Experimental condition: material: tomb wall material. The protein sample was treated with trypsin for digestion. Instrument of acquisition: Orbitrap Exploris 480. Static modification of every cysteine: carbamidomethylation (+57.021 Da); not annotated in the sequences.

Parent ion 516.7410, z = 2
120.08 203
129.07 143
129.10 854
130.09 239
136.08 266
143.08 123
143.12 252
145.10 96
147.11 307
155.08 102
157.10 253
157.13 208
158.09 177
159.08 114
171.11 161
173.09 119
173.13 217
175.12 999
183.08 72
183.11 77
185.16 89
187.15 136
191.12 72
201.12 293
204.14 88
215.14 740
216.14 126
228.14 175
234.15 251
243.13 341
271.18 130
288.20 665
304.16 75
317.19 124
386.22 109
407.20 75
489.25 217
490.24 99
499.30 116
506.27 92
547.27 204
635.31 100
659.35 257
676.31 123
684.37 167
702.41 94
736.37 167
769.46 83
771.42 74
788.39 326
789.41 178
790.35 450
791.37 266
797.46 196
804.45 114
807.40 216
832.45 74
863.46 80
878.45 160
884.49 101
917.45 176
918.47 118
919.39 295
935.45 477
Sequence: LENEGWER
Certainty: very strong, 99%
Chemical formula: C44H65N13O16 | Mass error: +0.2 ppm | Explained intensity: 26% | Bonds covered: 7 of 7 | Neutral mass: 1031.467 Da
Annotated peaks: 158.09: y1-NH3 | 175.12: y1 | 215.14: a2 | 243.13: b2 | 304.16: y2 | 490.24: y3 | 547.27: y4 | 676.31: y5 | 790.35: y6 | 919.39: y7